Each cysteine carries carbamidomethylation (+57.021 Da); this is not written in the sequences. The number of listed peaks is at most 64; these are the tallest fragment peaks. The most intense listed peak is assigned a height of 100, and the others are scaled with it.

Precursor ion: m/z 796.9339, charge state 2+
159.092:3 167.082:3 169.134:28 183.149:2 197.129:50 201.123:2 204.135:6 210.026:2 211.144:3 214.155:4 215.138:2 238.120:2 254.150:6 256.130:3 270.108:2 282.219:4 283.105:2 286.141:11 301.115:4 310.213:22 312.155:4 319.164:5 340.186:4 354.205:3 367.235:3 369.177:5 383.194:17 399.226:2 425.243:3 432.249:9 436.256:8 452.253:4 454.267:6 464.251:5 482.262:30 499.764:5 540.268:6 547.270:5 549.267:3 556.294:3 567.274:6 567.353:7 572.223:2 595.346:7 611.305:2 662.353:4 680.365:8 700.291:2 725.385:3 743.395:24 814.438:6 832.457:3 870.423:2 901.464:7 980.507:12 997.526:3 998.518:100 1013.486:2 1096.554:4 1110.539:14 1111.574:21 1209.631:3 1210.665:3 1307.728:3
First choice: GDLPVIPSAPVDLN(+0.98)GK, probability 0.99
Modifications: deamidation on N14
Elemental formula: C71H117N17O24
Bonds covered: 11 of 15
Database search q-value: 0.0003
Measured neutral mass: 1591.853 Da
Order not fixed by the main ion series: G1-L3, P10-V11, G15-K16
Peak labels: [(204.135, "y2"), (319.164, "y3"), (432.249, "y4"), (547.270, "y5"), (743.395, "y7"), (814.438, "y8"), (901.464, "y9"), (998.518, "y10"), (499.764, "y10(2+)"), (1210.665, "y12"), (1307.728, "y13"), (286.141, "b3"), (383.194, "b4"), (482.262, "b5"), (595.346, "b6"), (725.385, "y7-H2O"), (980.507, "y10-H2O"), (464.251, "b5-H2O"), (832.457, "b9-H2O"), (454.267, "a5"), (567.353, "a6"), (169.134, "int(PV-CO)"), (183.149, "int(LP-CO)"), (197.129, "int(PV)"), (211.144, "int(LP)"), (238.120, "int(PSA-H2O)"), (256.130, "int(PSA)"), (310.213, "int(LPV)"), (312.155, "int(PVD)"), (425.243, "int(DLPV)"), (452.253, "int(PSAPV)"), (540.268, "int(PVDLN(+0.98))")]

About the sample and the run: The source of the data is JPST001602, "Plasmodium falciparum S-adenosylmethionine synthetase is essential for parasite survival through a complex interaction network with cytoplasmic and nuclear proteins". Sample details: organism: Plasmodium falciparum; strain: NF54; extract: streptavidin pull-down of biotinylated proteins; method: nanoLC-MS/MS Orbitrap Exploris 480 DDA positive mode. Protein digestion was performed with trypsin. Fragmentation method: HCD.